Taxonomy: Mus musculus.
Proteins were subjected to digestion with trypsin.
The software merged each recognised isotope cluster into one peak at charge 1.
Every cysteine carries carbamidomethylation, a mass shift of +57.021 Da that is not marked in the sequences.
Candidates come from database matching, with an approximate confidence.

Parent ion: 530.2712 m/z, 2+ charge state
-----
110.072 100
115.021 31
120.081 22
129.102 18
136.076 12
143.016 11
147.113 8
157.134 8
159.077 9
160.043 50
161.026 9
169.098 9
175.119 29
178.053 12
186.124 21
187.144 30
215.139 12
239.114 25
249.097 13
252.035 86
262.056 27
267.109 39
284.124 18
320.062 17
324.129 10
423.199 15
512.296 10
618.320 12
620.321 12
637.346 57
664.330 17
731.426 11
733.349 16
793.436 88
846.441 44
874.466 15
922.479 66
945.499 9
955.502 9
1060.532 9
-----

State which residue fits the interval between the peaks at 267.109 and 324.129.
The residue mass of glycine (G) is 57.021, which matches the gap of 57.020.

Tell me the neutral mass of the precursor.
1058.528 Da. Working: subtract the proton mass 1.00728 from the m/z, then multiply by 2.

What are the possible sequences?
HEGVPAFFR - near certain, 99%

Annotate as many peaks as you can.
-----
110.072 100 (imm(H))
115.021 31 (?)
120.081 22 (imm(F))
129.102 18 (?)
136.076 12 (?)
143.016 11 (?)
147.113 8 (?)
157.134 8 (?)
159.077 9 (?)
160.043 50 (?)
161.026 9 (?)
169.098 9 (int. PA)
175.119 29 (y1)
178.053 12 (?)
186.124 21 (?)
187.144 30 (?)
215.139 12 (?)
239.114 25 (a2)
249.097 13 (b2-18)
252.035 86 (?)
262.056 27 (?)
267.109 39 (b2)
284.124 18 (?)
320.062 17 (?)
324.129 10 (b3)
423.199 15 (b4)
512.296 10 (?)
618.320 12 (?)
620.321 12 (y5-17)
637.346 57 (y5)
664.330 17 (?)
731.426 11 (?)
733.349 16 (?)
793.436 88 (y7)
846.441 44 (?)
874.466 15 (?)
922.479 66 (y8)
945.499 9 (?)
955.502 9 (?)
1060.532 9 (?)
-----

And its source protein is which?
ADP/ATP translocase 4 (Slc25a31, Q3V132), residues 275 to 283.

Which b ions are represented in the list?
b2, b3 and b4.